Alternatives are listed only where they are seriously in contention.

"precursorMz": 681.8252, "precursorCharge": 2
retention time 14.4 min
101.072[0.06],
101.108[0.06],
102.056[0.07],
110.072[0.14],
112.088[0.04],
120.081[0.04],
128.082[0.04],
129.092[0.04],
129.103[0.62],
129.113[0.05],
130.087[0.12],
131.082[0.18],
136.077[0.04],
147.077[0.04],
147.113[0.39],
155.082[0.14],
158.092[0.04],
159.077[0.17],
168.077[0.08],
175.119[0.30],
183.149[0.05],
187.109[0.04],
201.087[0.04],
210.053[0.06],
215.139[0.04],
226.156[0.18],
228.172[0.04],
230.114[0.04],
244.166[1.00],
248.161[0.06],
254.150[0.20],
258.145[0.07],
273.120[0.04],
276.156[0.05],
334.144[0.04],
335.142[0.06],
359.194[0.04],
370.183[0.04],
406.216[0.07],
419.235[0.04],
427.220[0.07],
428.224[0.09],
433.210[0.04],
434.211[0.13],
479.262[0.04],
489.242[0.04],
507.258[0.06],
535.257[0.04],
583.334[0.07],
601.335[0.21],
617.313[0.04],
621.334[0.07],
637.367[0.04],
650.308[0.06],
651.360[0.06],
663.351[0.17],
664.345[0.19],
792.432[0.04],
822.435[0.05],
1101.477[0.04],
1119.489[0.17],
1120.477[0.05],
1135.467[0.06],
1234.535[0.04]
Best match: KVDESSSEAADPK (prob. 0.90)
Modifications: none
Formula: C55H91N15O25
Theoretical neutral mass: 1361.6311 Da
Bond coverage: 5 of 12
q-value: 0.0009
From protein: Chromo domain-containing protein (cec-7, Q9XWW0)
Protein positions: 127-139
Taxon: Caenorhabditis elegans
Observed mass: 1361.636 Da
Residues whose order the peaks leave open: D3-A10
Fragment matches: 101.108 = a1; 102.056 = Imm-E; 129.103 = y1-H2O; 130.087 = y1-NH3; 147.113 = y1; 226.156 = y2-H2O; 228.172 = b2; 244.166 = y2; 359.194 = y3; 1101.477 = b11-H2O; 1119.489 = b11; 1135.467 = y11; 1234.535 = y12

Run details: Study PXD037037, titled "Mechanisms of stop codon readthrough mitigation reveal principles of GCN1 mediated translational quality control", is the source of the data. Species listed for the study: Caenorhabditis elegans and Homo sapiens. Cleaved with trypsin. Mass spectrometer Q Exactive HF, fragmentation HCD.